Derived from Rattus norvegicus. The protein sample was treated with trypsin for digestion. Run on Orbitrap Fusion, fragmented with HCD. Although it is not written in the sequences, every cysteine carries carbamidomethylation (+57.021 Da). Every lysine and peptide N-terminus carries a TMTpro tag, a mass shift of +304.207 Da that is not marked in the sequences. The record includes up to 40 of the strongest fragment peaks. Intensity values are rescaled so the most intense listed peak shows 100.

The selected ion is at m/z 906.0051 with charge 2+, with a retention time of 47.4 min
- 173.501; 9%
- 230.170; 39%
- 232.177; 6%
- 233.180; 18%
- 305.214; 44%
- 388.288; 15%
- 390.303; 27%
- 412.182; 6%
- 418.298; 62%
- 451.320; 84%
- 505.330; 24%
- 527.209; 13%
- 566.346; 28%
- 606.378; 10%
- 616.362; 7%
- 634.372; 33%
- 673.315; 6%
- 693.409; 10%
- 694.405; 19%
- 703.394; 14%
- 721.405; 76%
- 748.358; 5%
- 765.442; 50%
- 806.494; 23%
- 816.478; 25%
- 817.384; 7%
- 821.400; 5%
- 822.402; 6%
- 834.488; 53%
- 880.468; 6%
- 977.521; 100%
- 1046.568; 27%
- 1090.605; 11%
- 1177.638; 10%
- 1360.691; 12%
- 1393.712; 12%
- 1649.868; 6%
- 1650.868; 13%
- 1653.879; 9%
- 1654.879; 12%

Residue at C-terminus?
It is lysine (K).

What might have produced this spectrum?
LSESLPDAQDK (confident)

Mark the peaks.
451.320: y1
566.346: y2
694.405: y3
765.442: y4
880.468: y5
977.521: y6
1090.605: y7
1177.638: y8
1393.712: y10
418.298: b1
505.330: b2
634.372: b3
721.405: b4
834.488: b5
1046.568: b7
1360.691: b10
616.362: b3-H2O
703.394: b4-H2O
816.478: b5-H2O
390.303: a1
606.378: a3
693.409: a4
806.494: a5
412.182: int. PDAQ
527.209: int. PDAQD
305.214: tag ion

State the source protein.
Tyrosine-protein kinase Mer (Mertk, P57097), residues 852 to 862.

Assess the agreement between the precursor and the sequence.
From the calculated m/z, 906.0057, an error of -0.7 ppm follows.

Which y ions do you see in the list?
y1, y2, y3, y4, y5, y6, y7, y8 and y10.

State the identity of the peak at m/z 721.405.
The peak at m/z 721.405 is assigned to b4, which represents the first 4 residues (LSES), charge 1+.